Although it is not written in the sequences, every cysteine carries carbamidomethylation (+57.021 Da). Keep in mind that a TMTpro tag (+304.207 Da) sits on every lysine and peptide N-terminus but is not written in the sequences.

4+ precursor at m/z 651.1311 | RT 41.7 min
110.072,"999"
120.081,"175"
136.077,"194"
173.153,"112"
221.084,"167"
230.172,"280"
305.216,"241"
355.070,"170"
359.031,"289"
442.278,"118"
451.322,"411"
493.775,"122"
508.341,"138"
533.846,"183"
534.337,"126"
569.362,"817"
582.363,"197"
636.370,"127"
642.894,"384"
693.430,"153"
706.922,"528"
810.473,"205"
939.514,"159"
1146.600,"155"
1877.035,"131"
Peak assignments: 451.322 [y1]; 582.363 [y2]; 810.473 [y4]; 939.514 [y5]; 533.846 [b4^2]; 569.362 [b5^2]; 642.894 [b6^2]; 706.922 [b7^2]; 110.072 [imm H]; 120.081 [imm F]; 305.216 [tag ion]
Best candidate: SKEIAFQLHEDLMK
Certainty: 99%
Next best: none
Mods: only the fixed ones; Chemical formula: C99[13C]21H196N22[15N]6O32S; Calculated monoisotopic mass: 2600.4818 Da; Mass error: +5.2 ppm; Matched intensity: 65%; Bonds covered: 8 of 13; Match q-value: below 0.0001; Organism: Mus musculus; Neutral mass: 2600.495 Da; Order not fixed by the main ion series: S1-I4, L8-H9, D11-L12

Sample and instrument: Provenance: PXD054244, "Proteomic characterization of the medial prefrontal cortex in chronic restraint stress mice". The sample was obtained from Mus musculus. Sample details: material: medial prefrontal cortex. Enzyme: trypsin. The measurements were made on Orbitrap Fusion Lumos.